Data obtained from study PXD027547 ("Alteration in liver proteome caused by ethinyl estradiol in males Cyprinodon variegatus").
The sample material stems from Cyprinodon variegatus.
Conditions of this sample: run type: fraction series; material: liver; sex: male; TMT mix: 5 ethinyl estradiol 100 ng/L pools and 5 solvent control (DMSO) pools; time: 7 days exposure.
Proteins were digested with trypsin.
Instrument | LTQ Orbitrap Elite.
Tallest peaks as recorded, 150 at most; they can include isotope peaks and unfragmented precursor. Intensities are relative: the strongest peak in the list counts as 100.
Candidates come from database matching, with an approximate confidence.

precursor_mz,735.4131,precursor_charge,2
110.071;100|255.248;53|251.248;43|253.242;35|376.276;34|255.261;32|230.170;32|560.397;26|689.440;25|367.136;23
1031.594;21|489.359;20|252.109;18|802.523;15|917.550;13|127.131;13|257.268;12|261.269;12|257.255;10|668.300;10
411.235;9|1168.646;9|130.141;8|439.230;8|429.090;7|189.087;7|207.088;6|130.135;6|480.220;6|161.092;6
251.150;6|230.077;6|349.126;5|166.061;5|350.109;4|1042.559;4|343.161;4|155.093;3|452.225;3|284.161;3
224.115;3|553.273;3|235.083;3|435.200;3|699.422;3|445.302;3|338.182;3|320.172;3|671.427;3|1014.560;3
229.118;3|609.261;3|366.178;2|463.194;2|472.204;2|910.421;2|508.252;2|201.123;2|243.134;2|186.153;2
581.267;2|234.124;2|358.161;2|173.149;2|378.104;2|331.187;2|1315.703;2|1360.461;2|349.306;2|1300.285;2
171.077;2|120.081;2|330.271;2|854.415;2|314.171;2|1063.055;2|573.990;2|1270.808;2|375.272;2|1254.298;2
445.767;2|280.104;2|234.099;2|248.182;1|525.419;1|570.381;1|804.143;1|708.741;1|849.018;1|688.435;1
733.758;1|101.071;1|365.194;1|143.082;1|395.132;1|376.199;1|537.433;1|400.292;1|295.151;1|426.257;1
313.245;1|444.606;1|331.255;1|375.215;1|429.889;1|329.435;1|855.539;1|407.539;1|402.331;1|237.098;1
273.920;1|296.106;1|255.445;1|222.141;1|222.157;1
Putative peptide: TSIHNDIEALK[TMT6plex]
Estimated probability: 99%
Modified residues: a TMT 6/10/11-plex tag on K11 | Chemical formula: C61[13C]4H109N16[15N]O21 | Precursor error: +1.9 ppm | Explained intensity: 59% | Backbone bonds with an ion: 9 of 10 | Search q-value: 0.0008 | From protein: Apolipoprotein A-Ib (A0A3Q2D4Y7) | Precursor neutral mass: 1468.812 Da
Peak identities:
| m/z | ion |
|---|---|
| 376.276 | y1 |
| 489.359 | y2 |
| 560.397 | y3 |
| 689.440 | y4 |
| 802.523 | y5 |
| 917.550 | y6 |
| 1031.594 | y7 |
| 1168.646 | y8 |
| 189.087 | b2 |
| 439.230 | b4 |
| 553.273 | b5 |
| 668.300 | b6 |
| 910.421 | b8 |
| 671.427 | y4-H2O |
| 1014.560 | y7-NH3 |
| 171.077 | b2-H2O |
| 284.161 | b3-H2O |
| 161.092 | a2 |
| 411.235 | a4 |
| 201.123 | int(SI) |
| 224.115 | int(HN-CO) |
| 229.118 | int(DI) |
| 230.077 | int(ND) |
| 243.134 | int(IE) |
| 251.150 | int(IH) |
| 252.109 | int(HN) |
| 314.171 | int(IEA) |
| 320.172 | int(SIH-H2O) |
| 338.182 | int(SIH) |
| 343.161 | int(NDI) |
| 358.161 | int(DIE) |
| 365.194 | int(IHN) |
| 367.136 | int(HND) |
| 452.225 | int(SIHN) |
| 472.204 | int(NDIE) |
| 480.220 | int(IHND) |
| 110.071 | immonium H |
| 230.170 | whole tag |
| 127.131 | tag reporter |
| 130.135 | tag reporter |
| 130.141 | tag reporter |